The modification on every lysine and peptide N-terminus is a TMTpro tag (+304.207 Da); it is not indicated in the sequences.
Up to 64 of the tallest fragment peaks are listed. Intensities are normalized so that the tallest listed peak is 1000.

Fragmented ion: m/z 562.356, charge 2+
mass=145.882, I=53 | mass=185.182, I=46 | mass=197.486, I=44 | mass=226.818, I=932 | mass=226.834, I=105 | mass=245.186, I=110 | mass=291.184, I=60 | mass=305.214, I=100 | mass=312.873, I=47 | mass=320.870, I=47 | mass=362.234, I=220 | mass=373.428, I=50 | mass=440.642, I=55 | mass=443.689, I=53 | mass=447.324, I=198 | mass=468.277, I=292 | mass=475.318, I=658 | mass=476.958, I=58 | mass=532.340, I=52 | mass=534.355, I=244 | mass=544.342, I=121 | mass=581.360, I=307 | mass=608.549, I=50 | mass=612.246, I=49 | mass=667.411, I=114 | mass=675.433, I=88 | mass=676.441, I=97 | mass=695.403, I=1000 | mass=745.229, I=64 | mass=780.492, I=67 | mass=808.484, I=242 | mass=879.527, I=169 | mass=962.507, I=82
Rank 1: YINLALL
Confidence: 95%
Precursor neutral mass: 1122.697 Da; Order not shown by the fragments: none
Fragment ions: 245.19 -> y2; 305.21 -> intact tag; 468.28 -> b1; 581.36 -> b2; 667.41 -> a3; 695.40 -> b3; 780.49 -> a4; 808.48 -> b4; 879.53 -> b5

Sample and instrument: Digestion was done with trypsin. Mass spectrometer: Orbitrap Fusion Lumos.